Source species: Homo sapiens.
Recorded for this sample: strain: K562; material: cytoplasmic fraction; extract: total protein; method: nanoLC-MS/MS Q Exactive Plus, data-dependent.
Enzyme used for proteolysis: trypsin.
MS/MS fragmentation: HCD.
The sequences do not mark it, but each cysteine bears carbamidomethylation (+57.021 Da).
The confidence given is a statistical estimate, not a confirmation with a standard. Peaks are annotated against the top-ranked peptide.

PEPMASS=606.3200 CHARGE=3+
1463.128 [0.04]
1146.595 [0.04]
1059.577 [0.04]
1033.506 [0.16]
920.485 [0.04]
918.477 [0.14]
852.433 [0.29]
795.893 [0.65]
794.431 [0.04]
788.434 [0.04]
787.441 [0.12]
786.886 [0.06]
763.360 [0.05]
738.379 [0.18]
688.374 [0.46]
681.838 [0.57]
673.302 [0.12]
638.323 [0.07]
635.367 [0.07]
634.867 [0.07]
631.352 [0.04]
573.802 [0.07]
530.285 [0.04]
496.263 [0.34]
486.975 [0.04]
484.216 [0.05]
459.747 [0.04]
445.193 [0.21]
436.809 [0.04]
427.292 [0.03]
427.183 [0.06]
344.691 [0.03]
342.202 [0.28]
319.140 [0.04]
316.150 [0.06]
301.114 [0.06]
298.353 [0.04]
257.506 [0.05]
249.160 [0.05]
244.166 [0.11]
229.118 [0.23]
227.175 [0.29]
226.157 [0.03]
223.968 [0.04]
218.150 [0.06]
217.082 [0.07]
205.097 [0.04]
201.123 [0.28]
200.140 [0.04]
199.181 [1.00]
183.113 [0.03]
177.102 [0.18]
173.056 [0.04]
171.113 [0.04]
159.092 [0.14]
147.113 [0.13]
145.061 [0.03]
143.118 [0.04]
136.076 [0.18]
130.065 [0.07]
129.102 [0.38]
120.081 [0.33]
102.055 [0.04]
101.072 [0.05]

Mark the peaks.
147.113  y1 +K
218.150  y2 +A
631.352  y6
688.374  y7 +G
344.691  y7^2
787.441  y8 +V
918.477  y9 +M
459.747  y9^2
1033.506  y10 +D
1146.595  y11 +L
573.802  y11^2
638.323  y12^2 +E
681.838  y13^2 +S
738.379  y14^2 +I
795.893  y15^2 +D
852.433  y16^2 +L
227.175  b2 +LL
342.202  b3 +D
129.102  y1-18
200.140  y2-18
201.123  y2-17
786.886  y15-18^2
199.181  a2
217.082  int. SE
229.118  int. LD
316.150  int. DIS
445.193  int. DISE
102.055  Imm-E

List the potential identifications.
LLDISELDMVGAGREAK
Certainty: very high, 99%

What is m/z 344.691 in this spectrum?
The peak at m/z 344.691 is the ion y7^2, which here means the last 7 residues (GAGREAK), charge 2+.

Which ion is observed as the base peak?
That's a2 at m/z 199.181, in other words the first 2 residues (LL), charge 1+, minus CO.

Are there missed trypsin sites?
1 altogether: after R14.

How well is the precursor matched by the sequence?
We calculate m/z 606.3206, so the error is -1.0 ppm.